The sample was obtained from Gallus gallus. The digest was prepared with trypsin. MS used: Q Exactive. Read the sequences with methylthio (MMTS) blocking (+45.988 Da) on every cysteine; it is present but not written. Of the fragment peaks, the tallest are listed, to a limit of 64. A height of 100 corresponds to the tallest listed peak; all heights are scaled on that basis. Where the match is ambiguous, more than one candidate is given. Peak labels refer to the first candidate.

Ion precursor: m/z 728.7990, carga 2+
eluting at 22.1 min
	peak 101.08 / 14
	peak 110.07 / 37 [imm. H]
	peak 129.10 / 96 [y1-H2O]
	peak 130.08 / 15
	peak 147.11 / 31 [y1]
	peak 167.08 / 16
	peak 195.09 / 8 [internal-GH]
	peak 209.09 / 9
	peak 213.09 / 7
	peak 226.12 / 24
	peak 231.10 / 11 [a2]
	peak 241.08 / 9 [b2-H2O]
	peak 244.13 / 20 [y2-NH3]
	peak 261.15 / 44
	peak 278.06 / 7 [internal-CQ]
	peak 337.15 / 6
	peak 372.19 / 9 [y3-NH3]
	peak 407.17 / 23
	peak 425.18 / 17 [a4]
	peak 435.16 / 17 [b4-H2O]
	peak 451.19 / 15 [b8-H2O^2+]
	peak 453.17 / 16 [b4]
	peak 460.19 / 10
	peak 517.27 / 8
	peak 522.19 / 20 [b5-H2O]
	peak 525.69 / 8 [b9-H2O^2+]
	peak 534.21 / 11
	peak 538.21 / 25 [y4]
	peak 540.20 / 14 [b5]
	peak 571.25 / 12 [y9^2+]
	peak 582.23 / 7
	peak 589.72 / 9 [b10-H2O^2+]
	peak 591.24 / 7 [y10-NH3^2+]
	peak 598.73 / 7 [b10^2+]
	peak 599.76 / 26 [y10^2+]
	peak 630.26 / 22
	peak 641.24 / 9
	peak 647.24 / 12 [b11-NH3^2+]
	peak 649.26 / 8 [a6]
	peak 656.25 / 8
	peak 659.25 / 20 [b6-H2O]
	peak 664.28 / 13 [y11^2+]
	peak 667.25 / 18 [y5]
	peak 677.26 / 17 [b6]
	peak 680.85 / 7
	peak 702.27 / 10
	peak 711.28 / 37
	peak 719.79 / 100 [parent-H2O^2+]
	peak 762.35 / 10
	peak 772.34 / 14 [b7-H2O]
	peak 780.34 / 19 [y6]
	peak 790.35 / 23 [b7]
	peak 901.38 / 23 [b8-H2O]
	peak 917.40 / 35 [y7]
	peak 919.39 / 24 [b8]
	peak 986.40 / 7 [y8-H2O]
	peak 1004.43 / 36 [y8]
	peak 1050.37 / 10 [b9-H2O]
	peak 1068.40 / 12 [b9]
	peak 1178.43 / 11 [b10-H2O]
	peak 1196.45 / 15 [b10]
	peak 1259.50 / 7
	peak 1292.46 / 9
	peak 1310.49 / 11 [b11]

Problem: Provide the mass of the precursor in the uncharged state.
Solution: Taking the proton mass 1.00728 off the m/z and then multiplying by 2 gives 1455.583 Da.

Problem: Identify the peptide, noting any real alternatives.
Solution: EEGHSHLECQNK (almost certain, 99%)

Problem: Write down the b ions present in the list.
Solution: b4, b5, b6, b7, b8, b9, b10 and b11.

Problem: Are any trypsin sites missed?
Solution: There are none.